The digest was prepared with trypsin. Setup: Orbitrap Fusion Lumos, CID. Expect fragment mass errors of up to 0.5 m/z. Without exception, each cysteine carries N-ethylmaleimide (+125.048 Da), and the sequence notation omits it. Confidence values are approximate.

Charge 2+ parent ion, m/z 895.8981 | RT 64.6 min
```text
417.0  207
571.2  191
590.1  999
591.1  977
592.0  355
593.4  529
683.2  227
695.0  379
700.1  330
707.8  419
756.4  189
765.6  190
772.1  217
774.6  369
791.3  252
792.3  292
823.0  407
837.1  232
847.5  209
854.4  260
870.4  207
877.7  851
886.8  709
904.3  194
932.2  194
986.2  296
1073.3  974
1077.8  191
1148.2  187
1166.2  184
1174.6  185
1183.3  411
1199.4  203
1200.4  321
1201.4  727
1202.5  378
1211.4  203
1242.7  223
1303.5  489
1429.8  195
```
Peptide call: EIMNTESYQDYLER [almost certain, 99%]
Error: -0.7 ppm
Explained intensity: 31%
Bonds covered: 8 of 13
Measured neutral mass: 1789.782 Da
Order taken from the database: E1-I2, M3-N4, T5-E6, L12-R14
Fragment annotation: {"y8": 1073.3, "p-H2O^2": 886.8, "y10": 1303.5, "y6": 823.0, "y5": 695.0, "y12^2": 774.6, "b6-H2O": 700.1, "y7": 986.2, "y3": 417.0, "b10": 1211.4, "b5-H2O": 571.2}